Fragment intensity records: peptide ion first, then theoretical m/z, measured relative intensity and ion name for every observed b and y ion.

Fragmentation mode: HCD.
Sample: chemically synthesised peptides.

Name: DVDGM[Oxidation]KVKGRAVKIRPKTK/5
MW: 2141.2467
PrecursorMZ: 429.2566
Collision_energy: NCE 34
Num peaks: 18
126.090 3 y3+++
147.113 78 y1
215.103 58 b2
248.160 18 y2
330.130 3 b3
418.610 22 y11+++
461.309 55 y12+++
473.308 15 y4
494.331 100 y13+++
520.851 7 y9++
537.030 93 y14+++
586.042 15 y15+++
605.049 15 y16+++
627.412 39 y11++
643.391 14 y17+++
691.459 29 y12++
740.994 41 y13++
742.493 8 y6

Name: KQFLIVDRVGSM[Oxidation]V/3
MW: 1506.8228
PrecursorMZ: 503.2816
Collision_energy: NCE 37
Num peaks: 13
118.086 67 y1
257.161 40 b2
265.122 12 y2
404.229 42 b3
500.801 17 b8++
517.313 100 b4
578.846 30 b10++
622.362 57 b11++
630.397 64 b5
695.879 7 b12++
779.372 35 y7
844.493 8 b7
878.440 16 y8

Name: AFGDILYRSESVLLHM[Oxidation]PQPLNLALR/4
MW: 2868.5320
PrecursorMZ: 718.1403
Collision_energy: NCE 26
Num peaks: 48
175.119 1 y1
219.113 19 b2
276.134 4 b3
288.203 1 y2
359.240 2 y3
391.161 7 b4
398.756 3 y7++
468.751 1 b8++
472.324 2 y4
504.245 4 b5
511.311 3 y9++
512.267 1 b9++
576.788 1 b10++
584.829 2 y10++
586.367 8 y5
617.329 2 b6
620.304 1 b11++
649.333 1 b17+++
653.358 5 y11++
692.019 1 b18+++
697.389 2 y18+++
699.451 1 y6
709.900 3 y12++
724.370 1 b19+++
726.380 1 b13++
751.744 10 y19+++
766.443 3 y13++
780.393 1 b7
789.439 22 y20+++
796.504 17 y7
827.133 14 y21+++
837.774 1 b22+++
851.452 1 b15++
859.493 6 y15++
865.476 10 y22+++
884.483 100 y23+++
924.014 1 y16++
924.969 1 b16++
933.506 7 y24+++
967.530 2 y17++
973.496 1 b17++
1021.615 19 y9
1023.526 1 b9
1037.525 4 b18++
1142.593 1 b20++
1168.651 2 y10
1305.710 1 y11
1338.669 1 b12

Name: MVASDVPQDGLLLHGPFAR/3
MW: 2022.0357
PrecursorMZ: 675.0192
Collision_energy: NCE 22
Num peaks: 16
175.119 1 y1
231.116 22 b2
302.153 6 b3
342.682 1 y6++
389.185 1 b4
504.212 5 b5
540.819 1 y10++
547.299 2 y5
603.281 7 b6
684.358 1 y6
710.888 65 y13++
760.423 11 y14++
817.936 12 y15++
861.452 30 y16++
896.971 100 y17++
946.505 8 y18++

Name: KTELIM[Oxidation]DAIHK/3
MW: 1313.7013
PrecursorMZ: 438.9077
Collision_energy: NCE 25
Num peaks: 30
142.589 1 y2++
147.113 20 y1
180.100 2 b3++
199.132 1 y3++
230.150 4 b2
234.650 14 y4++
284.172 34 y2
292.164 8 y5++
293.184 6 b5++
359.193 9 b3
365.681 43 y6++
366.702 17 b6++
397.256 27 y3
422.223 17 y7++
424.215 6 b7++
459.734 1 b8++
468.293 26 y4
472.277 89 b4
478.765 15 y8++
543.287 13 y9++
583.320 100 y5
584.805 12 b10++
585.361 76 b5
593.810 52 y10++
730.355 72 y6
843.439 9 y7
847.423 11 b7
918.460 4 b8
956.523 6 y8
1031.544 5 b9